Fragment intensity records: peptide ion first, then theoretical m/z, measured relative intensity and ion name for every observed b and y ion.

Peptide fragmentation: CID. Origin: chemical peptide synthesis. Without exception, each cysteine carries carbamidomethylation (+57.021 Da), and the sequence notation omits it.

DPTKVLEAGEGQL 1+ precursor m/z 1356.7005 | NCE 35
(1241.6736 1000) = y12
(1225.6060 400) = b12
(1040.5259 290) = b10
(854.4618 180) = b8
(783.4247 140) = b7
(1144.6208 140) = y11
(1097.5474 100) = b11
(1043.5731 70) = y10
(911.4833 60) = b9
(541.2980 50) = b5
(654.3821 50) = b6
(816.4098 50) = y8
(574.2831 20) = y6
(915.4782 20) = y9
(442.2296 10) = b4
(703.3257 10) = y7

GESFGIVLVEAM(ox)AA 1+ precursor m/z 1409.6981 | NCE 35
(1320.6504 1000) = b13
(1249.6133 390) = b12
(1102.5779 260) = b11
(1031.5408 150) = b10
(902.4982 140) = b9
(803.4298 110) = b8
(690.3457 40) = b7
(1136.6021 40) = y11
(819.4280 30) = y8
(932.5121 30) = y9
(478.1932 20) = b5
(720.3597 20) = y7
(989.5336 20) = y10
(1352.6766 20) = y13
(591.2773 10) = b6
(607.2756 10) = y6

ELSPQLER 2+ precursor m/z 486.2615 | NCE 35
(321.6821 1000) = y5++
(642.3569 350) = y5
(304.1616 340) = y2
(365.1981 310) = y6++
(417.2456 220) = y3
(729.3890 220) = y6
(175.1190 90) = y1
(243.1339 60) = b2
(330.1660 40) = b3
(545.3042 30) = y4
(797.4039 10) = b7